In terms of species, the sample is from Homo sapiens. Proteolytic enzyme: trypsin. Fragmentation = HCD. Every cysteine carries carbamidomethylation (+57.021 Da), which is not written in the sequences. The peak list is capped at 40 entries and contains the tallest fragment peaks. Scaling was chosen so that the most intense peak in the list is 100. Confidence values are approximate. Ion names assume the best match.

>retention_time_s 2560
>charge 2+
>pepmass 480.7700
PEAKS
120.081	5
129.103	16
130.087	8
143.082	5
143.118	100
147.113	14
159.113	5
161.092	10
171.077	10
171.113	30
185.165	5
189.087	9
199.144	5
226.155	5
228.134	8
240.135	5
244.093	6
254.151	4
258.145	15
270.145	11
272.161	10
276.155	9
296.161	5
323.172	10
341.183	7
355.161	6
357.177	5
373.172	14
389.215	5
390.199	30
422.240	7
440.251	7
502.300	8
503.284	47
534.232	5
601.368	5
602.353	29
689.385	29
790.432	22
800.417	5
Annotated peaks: 147.113 = y1 | 276.155 = y2 | 390.199 = y3 | 503.284 = y4 | 602.353 = y5 | 689.385 = y6 | 790.432 = y7 | 171.113 = b2 | 272.161 = b3 | 129.103 = y1-H2O | 130.087 = y1-NH3 | 258.145 = y2-H2O | 373.172 = y3-NH3 | 254.151 = b3-H2O | 341.183 = b4-H2O | 440.251 = b5-H2O | 143.118 = a2 | 161.092 = internal TS-CO | 171.077 = internal TS-H2O | 189.087 = internal TS | 228.134 = internal IN | 244.093 = internal NQ[Deamidated] | 357.177 = internal INQ[Deamidated]
Best candidate: GLTSVINQ[Deamidated]K
Confidence: 90%
Precursor mass error: -3.4 ppm
Bonds covered: 7 of 8
From protein: L-lactate dehydrogenase B chain (LDHB, P07195)
Location: 300-308
Precursor neutral mass: 959.525 Da
Residues whose order the peaks leave open: G1-L2